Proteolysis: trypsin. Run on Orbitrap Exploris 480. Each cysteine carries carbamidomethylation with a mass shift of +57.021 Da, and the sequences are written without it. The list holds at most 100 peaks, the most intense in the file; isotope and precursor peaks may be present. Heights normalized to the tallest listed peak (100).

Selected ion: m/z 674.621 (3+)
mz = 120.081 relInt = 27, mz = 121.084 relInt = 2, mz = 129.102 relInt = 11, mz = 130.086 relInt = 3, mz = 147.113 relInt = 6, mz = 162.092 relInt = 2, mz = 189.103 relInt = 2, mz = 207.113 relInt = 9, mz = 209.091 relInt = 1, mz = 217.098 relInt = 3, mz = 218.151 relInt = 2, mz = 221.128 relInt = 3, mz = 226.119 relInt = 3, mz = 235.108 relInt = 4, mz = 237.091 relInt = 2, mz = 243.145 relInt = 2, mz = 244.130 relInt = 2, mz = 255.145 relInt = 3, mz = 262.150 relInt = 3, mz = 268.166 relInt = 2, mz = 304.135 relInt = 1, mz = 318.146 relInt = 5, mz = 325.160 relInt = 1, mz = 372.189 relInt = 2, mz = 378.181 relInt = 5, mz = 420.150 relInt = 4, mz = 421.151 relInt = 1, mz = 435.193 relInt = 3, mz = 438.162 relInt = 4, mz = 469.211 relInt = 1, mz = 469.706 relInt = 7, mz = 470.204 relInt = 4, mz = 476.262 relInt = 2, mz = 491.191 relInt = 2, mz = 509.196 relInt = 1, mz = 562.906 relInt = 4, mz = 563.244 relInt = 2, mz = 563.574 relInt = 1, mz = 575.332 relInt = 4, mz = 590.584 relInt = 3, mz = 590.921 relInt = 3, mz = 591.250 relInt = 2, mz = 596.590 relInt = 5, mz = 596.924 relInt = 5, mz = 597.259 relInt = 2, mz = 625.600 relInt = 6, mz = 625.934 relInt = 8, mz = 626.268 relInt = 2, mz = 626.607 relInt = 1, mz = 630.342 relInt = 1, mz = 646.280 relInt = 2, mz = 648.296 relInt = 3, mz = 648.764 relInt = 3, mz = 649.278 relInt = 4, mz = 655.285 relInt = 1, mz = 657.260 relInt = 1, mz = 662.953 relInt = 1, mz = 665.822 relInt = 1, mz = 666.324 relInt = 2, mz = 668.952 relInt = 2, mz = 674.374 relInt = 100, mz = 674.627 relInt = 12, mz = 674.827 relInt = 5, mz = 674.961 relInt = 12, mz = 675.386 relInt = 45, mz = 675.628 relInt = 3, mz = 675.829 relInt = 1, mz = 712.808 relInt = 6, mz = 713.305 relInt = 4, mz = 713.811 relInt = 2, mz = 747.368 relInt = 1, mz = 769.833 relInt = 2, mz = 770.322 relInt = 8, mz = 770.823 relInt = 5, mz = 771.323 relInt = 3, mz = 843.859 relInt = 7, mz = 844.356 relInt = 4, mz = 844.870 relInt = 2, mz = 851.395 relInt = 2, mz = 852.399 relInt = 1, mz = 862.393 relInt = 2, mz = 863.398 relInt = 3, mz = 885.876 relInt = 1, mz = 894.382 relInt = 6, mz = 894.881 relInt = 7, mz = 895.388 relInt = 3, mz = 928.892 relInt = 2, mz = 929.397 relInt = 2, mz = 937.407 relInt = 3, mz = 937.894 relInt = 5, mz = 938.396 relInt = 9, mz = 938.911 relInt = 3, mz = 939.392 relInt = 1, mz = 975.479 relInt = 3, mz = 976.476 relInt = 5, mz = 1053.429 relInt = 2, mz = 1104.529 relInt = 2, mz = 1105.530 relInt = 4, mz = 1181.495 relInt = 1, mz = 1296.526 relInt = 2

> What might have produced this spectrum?
FSTFDKDQDSSDRN[Deamidated]CAK
Match probability: 0.99

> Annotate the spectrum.
120.081 is immonium F; 121.084 is immonium F 13C; 129.102 is y1-H2O; 130.086 is y1-NH3; 147.113 is y1; 207.113 is a2; 217.098 is b2-H2O; 218.151 is y2; 235.108 is b2; 244.130 is int DK; 318.146 is b3-H2O; 325.160 is y5^2; 372.189 is int KDQ; 378.181 is y3; 469.706 is y8^2; 470.204 is y8^2 13C; 562.906 is y14^3; 563.244 is y14^3 13C; 563.574 is y14^3 13C2; 596.590 is y15^3; 596.924 is y15^3 13C; 597.259 is y15^3 13C2; 625.600 is y16^3; 625.934 is y16^3 13C; 626.268 is y16^3 13C2; 626.607 is y16^3 13C3; 648.764 is y11^2; 668.952 is parent-NH3^3; 674.627 is parent^3; 674.961 is parent^3 13C; 712.808 is y12^2; 713.305 is y12^2 13C; 713.811 is y12^2 13C2; 770.322 is y13^2; 770.823 is y13^2 13C; 771.323 is y13^2 13C2; 843.859 is y14^2; 844.356 is y14^2 13C; 894.382 is y15^2; 894.881 is y15^2 13C; 895.388 is y15^2 13C2; 928.892 is y16-H2O^2; 929.397 is y16-H2O^2 13C; 937.894 is y16^2; 938.396 is y8; 939.392 is y8 13C; 1053.429 is y9; 1181.495 is y10; 1296.526 is y11